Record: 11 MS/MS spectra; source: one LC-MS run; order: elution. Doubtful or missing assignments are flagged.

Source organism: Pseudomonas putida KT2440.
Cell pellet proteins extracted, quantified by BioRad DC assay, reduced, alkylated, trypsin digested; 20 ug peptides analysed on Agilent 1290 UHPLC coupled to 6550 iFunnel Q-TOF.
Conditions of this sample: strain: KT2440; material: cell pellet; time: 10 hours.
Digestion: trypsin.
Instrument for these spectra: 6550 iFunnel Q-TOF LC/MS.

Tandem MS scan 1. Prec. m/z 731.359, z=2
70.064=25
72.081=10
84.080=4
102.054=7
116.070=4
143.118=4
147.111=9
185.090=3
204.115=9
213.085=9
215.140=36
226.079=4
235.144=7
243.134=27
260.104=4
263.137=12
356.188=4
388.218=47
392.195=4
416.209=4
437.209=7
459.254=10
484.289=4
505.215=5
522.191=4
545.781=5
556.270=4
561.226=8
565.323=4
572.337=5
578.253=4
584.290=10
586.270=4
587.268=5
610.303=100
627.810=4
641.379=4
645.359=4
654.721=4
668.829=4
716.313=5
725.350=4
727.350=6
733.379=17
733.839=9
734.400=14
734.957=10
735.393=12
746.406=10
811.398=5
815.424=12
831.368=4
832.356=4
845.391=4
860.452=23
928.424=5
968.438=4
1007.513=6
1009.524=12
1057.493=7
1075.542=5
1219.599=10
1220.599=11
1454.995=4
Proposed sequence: ELPDFNSSLAPSGK (confidence 0.99)
Marked peaks: y1 147.111, y4 388.218, y5 459.254, y6 572.337, y8 746.406, y9 860.452, y10 1007.513, y12 1219.599, y12(2+) 610.303, b2 243.134, b6 716.313, b4-H2O 437.209, b10-NH3 1057.493, a1 102.054, a2 215.140, PS internal 185.090, PD internal 213.085, PDFNS internal 561.226, immonium P 70.064, immonium K-NH3 84.080, y12 iso1 1220.599

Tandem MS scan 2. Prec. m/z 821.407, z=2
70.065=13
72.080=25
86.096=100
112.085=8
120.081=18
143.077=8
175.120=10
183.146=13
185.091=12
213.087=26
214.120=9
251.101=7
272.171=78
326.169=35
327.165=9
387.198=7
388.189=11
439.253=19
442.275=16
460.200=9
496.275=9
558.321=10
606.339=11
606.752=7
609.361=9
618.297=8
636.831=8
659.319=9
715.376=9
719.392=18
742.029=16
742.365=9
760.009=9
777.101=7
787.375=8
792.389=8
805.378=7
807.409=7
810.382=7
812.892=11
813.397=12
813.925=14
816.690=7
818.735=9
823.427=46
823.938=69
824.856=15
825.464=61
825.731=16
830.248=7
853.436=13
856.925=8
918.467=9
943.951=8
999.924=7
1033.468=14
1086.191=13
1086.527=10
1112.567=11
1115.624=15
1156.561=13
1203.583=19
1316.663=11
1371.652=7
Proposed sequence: DPILGLNEAFNADPR (confidence 0.99)
Marked peaks: y1 175.120, y2 272.171, y3 387.198, y9 1033.468, y11 1203.583, y12 1316.663, y13(2+) 715.376, b2 213.087, b3 326.169, b4 439.253, b5 496.275, b6 609.361, a2 185.091, p-NH3(2+) 812.892, immonium P 70.065, immonium L/I 86.096, immonium R-NH3 112.085, immonium F 120.081, p-NH3(2+) iso1 813.397

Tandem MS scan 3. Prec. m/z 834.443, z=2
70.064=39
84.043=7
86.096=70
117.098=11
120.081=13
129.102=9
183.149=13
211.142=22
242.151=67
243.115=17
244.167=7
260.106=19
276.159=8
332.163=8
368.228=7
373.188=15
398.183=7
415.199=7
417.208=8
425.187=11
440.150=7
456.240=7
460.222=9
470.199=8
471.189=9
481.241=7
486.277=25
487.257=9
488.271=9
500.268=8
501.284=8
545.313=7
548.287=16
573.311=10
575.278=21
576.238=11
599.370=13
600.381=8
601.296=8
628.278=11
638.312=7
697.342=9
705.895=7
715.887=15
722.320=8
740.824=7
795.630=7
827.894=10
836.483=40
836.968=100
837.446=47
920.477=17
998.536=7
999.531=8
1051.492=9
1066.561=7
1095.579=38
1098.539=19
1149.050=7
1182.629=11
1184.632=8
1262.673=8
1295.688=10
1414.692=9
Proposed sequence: LQMLSPPQLDELQR (confidence 0.90)
Marked peaks: y4 545.313, y8 998.536, y9 1095.579, y9(2+) 548.287, y10 1182.629, y11 1295.688, b2 242.151, b3 373.188, b4 486.277, b5 573.311, MLS internal 332.163, QMLS internal 460.222, immonium P 70.064, immonium L/I 86.096, y8 iso1 999.531

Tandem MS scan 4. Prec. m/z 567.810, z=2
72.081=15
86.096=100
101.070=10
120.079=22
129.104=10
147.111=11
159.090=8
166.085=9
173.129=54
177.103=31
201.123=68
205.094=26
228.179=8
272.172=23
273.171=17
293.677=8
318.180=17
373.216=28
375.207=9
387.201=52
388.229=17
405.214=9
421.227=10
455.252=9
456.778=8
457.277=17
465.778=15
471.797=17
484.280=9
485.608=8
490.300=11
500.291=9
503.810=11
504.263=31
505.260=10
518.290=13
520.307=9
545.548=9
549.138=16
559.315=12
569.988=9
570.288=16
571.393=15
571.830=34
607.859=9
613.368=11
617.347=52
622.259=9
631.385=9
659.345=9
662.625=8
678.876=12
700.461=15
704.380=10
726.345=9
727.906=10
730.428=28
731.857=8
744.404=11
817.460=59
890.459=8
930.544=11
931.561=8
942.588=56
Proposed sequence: GFLSILMTPR (confidence 0.90)
Marked peaks: y2 272.172, y3 373.216, y4 504.263, y5 617.347, y6 730.428, y7 817.460, y8 930.544, y8(2+) 465.778, b2 205.094, b3 318.180, b4 405.214, b5 518.290, b6 631.385, y8-H2O(2+) 456.778, b4-H2O 387.201, b5-H2O 500.291, b6-H2O 613.368, b7-H2O 744.404, a2 177.103, a5 490.300, p-NH3(2+) 559.315, LS-CO internal 173.129, LS internal 201.123, immonium L/I 86.096, immonium F 120.079

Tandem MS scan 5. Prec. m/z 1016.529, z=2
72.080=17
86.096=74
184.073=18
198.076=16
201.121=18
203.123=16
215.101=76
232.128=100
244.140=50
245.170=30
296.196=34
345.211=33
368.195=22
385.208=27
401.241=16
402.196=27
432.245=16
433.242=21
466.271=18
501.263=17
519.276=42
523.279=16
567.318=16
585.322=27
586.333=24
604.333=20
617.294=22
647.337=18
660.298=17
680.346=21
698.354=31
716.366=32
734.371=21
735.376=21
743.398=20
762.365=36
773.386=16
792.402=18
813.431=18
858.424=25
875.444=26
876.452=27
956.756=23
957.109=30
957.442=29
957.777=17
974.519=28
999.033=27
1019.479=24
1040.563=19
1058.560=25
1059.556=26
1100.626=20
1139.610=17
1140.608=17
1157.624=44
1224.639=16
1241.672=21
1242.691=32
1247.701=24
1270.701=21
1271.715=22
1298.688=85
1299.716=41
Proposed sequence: VTLSTTMGPGLVIDQSSLNV (confidence 0.99)
Marked peaks: y2 232.128, y3 345.211, y4 432.245, y5 519.276, y6 647.337, y7 762.365, y8 875.444, y9 974.519, y12 1241.672, y13 1298.688, b2 201.121, b4 401.241, b7 734.371, b11 1058.560, b12 1157.624, b13 1270.701, y2-NH3 215.101, y5-H2O 501.263, y8-NH3 858.424, y12-NH3 1224.639, b3-H2O 296.196, b6-H2O 585.322, b7-H2O 716.366, b8-H2O 773.386, b11-H2O 1040.563, b12-H2O 1139.610, SSLN internal 402.196, immonium V 72.080, immonium L/I 86.096, y8 iso1 876.452, b11 iso1 1059.556, b12-H2O iso1 1140.608, b13 iso1 1271.715

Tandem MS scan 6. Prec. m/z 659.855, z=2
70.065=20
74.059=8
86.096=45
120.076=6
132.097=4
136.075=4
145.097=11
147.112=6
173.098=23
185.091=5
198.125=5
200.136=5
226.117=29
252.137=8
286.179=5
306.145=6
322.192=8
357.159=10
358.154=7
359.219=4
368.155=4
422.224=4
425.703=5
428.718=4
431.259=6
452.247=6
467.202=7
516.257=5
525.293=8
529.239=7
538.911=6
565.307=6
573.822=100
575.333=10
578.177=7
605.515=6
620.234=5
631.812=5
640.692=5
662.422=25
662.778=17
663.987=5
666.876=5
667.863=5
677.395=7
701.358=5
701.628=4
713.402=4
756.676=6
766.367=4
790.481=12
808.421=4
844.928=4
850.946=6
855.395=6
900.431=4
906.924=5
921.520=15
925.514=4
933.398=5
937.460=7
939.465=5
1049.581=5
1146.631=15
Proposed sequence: TAPQMLIELFR (confidence 0.99)
Marked peaks: y2 322.192, y5 677.395, y6 790.481, y7 921.520, y8 1049.581, y8(2+) 525.293, y9 1146.631, y9(2+) 573.822, b5 529.239, y9-NH3(2+) 565.307, b3-H2O 252.137, a1 74.059, a2 145.097, PQ-CO internal 198.125, PQ internal 226.117, PQM internal 357.159, immonium P 70.065, immonium L/I 86.096

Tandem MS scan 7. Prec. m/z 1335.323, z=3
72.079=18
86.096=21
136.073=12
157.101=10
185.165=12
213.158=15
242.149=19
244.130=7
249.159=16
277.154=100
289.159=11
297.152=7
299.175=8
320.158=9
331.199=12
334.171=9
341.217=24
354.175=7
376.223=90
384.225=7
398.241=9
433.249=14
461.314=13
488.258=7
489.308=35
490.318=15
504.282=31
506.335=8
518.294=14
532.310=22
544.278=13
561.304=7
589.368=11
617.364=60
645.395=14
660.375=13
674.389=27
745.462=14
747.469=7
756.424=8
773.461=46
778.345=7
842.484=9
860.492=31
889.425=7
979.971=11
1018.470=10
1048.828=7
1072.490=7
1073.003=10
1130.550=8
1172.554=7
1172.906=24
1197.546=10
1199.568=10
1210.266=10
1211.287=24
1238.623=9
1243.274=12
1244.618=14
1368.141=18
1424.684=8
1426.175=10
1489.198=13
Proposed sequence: YLVLQGVSPAQLELVSYGEERPVATGNDEQSWAQNR (confidence 0.90)
Marked peaks: y2 289.159, y4 488.258, y7 889.425, y8 1018.470, y19(2+) 1072.490, y21(2+) 1197.546, y24(2+) 1368.141, y25(2+) 1424.684, y33(3+) 1210.266, b2 277.154, b3 376.223, b4 489.308, b5 617.364, b6 674.389, b7 773.461, b8 860.492, b7-NH3 756.424, b8-H2O 842.484, a2 249.159, a4 461.314, a5 589.368, a7 745.462, LV-CO internal 185.165, LV internal 213.158, LQ internal 242.149, GVS internal 244.130, VLQ internal 341.217, VLQG internal 398.241, immonium V 72.079, immonium L/I 86.096

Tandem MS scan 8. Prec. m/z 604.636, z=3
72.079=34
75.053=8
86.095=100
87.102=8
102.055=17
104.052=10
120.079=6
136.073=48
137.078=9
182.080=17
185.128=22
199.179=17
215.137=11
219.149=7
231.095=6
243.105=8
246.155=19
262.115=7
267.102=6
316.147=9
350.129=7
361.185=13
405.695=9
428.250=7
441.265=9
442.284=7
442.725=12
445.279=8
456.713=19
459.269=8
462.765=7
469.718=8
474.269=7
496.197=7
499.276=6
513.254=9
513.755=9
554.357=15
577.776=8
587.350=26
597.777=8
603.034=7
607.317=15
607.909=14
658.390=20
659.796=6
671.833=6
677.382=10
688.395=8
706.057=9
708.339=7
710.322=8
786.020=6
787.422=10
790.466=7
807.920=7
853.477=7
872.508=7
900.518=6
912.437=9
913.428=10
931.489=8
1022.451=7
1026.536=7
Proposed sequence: FAAHDDIAALEALIDAR (confidence 0.90)
Marked peaks: y2 246.155, y3 361.185, y4 474.269, y5 587.350, y6 658.390, y7 787.422, y8 900.518, b9 912.437, b9(2+) 456.713, b10(2+) 513.254, b11(2+) 577.776, immonium L/I 86.095, immonium E 102.055, immonium F 120.079, b10(2+) iso1 513.755

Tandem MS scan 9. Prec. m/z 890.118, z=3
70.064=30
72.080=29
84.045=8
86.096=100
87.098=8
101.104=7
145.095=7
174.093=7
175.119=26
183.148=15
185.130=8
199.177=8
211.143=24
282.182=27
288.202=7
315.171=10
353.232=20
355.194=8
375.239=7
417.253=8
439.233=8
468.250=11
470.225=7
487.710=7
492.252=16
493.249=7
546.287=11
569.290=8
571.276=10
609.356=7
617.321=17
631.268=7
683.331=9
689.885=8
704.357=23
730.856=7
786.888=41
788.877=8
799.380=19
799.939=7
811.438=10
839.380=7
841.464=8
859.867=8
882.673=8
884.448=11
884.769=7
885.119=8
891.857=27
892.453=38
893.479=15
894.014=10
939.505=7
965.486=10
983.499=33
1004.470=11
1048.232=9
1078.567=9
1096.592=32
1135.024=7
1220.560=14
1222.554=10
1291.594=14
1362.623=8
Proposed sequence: TPASVDDILAIPLAADTNWSAEEIR (confidence 0.99)
Marked peaks: y1 175.119, y2 288.202, y3 417.253, y4 546.287, y5 617.321, y6 704.357, y8 1004.470, y10 1220.560, y11 1291.594, y12 1362.623, y14(2+) 786.888, b6 571.276, b8 799.380, b10 983.499, b11 1096.592, b10-H2O 965.486, b11-H2O 1078.567, p-NH3(3+) 884.448, IP-CO internal 183.148, LA internal 185.130, IP internal 211.143, AIP internal 282.182, PASV internal 355.194, PASVD internal 470.225, PLAADT internal 569.290, immonium P 70.064, immonium V 72.080, immonium E-H2O 84.045, immonium L/I 86.096, immonium L/I iso1 87.098

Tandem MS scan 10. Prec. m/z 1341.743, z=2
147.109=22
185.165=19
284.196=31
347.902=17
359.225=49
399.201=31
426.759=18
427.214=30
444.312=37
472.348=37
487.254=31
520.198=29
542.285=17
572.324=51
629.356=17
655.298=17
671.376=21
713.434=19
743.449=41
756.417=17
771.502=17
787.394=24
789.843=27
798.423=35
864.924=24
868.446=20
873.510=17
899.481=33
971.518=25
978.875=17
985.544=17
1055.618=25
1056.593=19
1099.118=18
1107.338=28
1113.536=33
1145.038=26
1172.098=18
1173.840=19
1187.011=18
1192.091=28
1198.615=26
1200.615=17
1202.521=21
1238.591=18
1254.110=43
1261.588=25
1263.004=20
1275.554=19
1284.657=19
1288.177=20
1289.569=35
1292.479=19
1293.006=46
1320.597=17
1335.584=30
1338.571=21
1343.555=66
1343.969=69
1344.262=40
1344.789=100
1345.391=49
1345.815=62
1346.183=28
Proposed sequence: TGISGALIGNTSEVVLDALQGDVLVLK (confidence 0.60); other (confidence 0.40)
Marked peaks: y4 472.348, b6 487.254, b11 985.544

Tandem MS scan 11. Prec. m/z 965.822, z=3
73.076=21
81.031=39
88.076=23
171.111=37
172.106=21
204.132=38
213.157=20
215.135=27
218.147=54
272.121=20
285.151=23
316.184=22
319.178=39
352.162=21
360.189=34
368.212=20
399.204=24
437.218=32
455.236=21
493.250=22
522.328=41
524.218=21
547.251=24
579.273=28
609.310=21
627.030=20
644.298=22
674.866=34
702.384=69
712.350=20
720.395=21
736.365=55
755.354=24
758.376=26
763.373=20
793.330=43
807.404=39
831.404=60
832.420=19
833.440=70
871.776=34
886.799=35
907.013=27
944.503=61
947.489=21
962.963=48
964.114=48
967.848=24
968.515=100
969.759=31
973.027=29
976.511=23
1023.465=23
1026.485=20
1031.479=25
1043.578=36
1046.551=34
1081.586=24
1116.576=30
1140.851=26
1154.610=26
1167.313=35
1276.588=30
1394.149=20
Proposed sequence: GFFGDLVAFMTSGPVVVQVLEGENAIAK (confidence 0.90)
Marked peaks: y2 218.147, y7 702.384, y9 944.503, y10 1043.578, b3 352.162, b5 524.218, b7 736.365, b8 807.404, y11-NH3 1154.610